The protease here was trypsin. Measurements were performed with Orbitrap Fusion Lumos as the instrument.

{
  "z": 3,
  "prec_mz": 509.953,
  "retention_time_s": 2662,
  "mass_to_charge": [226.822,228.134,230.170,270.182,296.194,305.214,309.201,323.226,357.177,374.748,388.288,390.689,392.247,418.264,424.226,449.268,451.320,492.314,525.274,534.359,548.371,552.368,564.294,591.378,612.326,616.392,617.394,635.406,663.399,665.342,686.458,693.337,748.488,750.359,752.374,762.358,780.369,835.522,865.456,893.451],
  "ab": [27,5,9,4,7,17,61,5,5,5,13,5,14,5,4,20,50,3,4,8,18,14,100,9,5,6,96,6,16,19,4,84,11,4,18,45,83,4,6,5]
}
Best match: [TMTpro]-SGDESLT[Dehydrated]TK[TMTpro]
Est. probability: 0.85
Modifications: a TMTpro tag on the N-terminus, dehydration on T7 and a TMTpro tag on K9
Molecular formula: C53[13C]14H112N12[15N]4O23
Monoisotopic mass: 1526.8437 Da
Explained intensity: 82%
Bond coverage: 8 of 8
Taxon: Bdellovibrio bacteriovorus
Observed mass: 1526.837 Da
Peak identities: 305.214 -> whole tag, 309.201 -> y3-18(2+), 374.748 -> y4(2+), 392.247 -> b1, 418.264 -> y5(2+), 449.268 -> b2, 451.320 -> y1, 534.359 -> y2-18, 552.368 -> y2, 564.294 -> b3, 617.394 -> y3-18, 635.406 -> y3, 665.342 -> a4, 693.337 -> b4, 748.488 -> y4, 752.374 -> a5, 762.358 -> b5-18, 780.369 -> b5, 835.522 -> y5, 865.456 -> a6, 893.451 -> b6